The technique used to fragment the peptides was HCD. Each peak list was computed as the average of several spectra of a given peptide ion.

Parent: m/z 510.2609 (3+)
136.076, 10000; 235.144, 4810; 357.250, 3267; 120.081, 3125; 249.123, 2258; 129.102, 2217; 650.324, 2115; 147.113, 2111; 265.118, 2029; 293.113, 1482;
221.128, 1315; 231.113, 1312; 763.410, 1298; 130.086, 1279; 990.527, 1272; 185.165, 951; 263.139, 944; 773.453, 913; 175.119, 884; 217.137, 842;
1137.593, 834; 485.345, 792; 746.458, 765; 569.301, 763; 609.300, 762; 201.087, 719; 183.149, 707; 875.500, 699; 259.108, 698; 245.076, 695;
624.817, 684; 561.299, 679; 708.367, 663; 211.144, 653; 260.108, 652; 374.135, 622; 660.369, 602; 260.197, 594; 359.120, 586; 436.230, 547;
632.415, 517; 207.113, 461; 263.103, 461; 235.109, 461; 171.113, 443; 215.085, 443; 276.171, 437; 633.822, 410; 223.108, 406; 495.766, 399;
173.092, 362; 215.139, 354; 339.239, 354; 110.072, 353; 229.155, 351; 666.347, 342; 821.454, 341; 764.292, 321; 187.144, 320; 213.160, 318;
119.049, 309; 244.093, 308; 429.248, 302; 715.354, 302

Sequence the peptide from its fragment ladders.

With m/z 510.2609 and charge 3+, the precursor has a neutral mass of 1527.761 Da.

Beginning at water plus a proton (19.018), read the y ions from the C-terminus:
y1 147.113: +128.095 = K
y2 260.197: +113.084 = L/I
y3 357.250: +97.053 = P
y4 485.345: +128.095 = K
y5 632.415: +147.070 = F
y6 746.458: +114.043 = N
y7 875.500: +129.042 = E
y8 990.527: +115.027 = D
y9 1137.593: +147.066 = F
From the final y ion to the whole peptide (MH+): 391.18 = a gap that this step does not resolve

What the steps support is [391.18 Da]FDENFKPLK; they leave the rest open. Each L may be isoleucine.

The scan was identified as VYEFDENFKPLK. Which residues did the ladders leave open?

The gap of 391.18 is VYE, calculated 391.174.
Total: 1527.761 Da calculated, 1527.761 Da from the precursor.

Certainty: 99%
Labelled peaks: 136.076 [immonium Y] | 235.144 [a_2] | 357.250 [y_3] | 120.081 [immonium F] | 129.102 [y_1-H2O] | 147.113 [y_1] | 265.118 [int. YE-CO] | 293.113 [int. YE] | 130.086 [y_1-NH3] | 990.527 [y_8] | 263.139 [b_2] | 1137.593 [y_9] | 485.345 [y_4] | 746.458 [y_6] | 569.301 [y_9++] | 183.149 [int. PL-CO] | 875.500 [y_7] | 245.076 [int. DE] | 624.817 [y_10-H2O++] | 211.144 [int. PL] | 260.197 [y_2] | 359.120 [int. DEN] | 632.415 [y_5] | 263.103 [int. FD] | 235.109 [int. FD-CO] | 276.171 [int. FK] | 633.822 [y_10++] | 495.766 [y_8++] | 339.239 [y_3-H2O] | 244.093 [int. EN] | 429.248 [y_7-H2O++] | 715.354 [y_11++]